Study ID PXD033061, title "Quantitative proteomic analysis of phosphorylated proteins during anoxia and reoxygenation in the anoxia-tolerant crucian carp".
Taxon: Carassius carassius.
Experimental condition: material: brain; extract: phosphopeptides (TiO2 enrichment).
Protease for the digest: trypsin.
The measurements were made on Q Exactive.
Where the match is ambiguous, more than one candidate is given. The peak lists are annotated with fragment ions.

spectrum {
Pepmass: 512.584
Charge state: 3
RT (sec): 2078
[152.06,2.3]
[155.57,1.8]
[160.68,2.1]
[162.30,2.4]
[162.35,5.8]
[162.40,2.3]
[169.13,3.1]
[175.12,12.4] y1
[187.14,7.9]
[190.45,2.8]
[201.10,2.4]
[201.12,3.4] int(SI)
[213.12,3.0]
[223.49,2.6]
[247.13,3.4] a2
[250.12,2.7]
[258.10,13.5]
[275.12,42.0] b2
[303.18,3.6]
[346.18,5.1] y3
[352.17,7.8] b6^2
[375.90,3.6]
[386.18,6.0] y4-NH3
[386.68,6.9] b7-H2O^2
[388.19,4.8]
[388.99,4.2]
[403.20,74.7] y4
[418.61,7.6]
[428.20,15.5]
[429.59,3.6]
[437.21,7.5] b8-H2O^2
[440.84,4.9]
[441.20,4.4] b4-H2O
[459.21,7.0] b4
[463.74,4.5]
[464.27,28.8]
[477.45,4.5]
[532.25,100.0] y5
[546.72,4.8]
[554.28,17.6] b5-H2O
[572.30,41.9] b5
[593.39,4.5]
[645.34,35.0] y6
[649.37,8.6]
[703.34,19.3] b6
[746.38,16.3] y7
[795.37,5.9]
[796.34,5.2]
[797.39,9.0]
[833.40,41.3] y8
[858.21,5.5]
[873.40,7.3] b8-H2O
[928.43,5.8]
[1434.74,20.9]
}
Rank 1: HHPSIMSTLEGGNR [secure, 99%]
PTMs: none; Chemical formula: C63H102N22O21S; Explained intensity: 69%; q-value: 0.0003; Order not shown by the fragments: P3-S4, G12-N13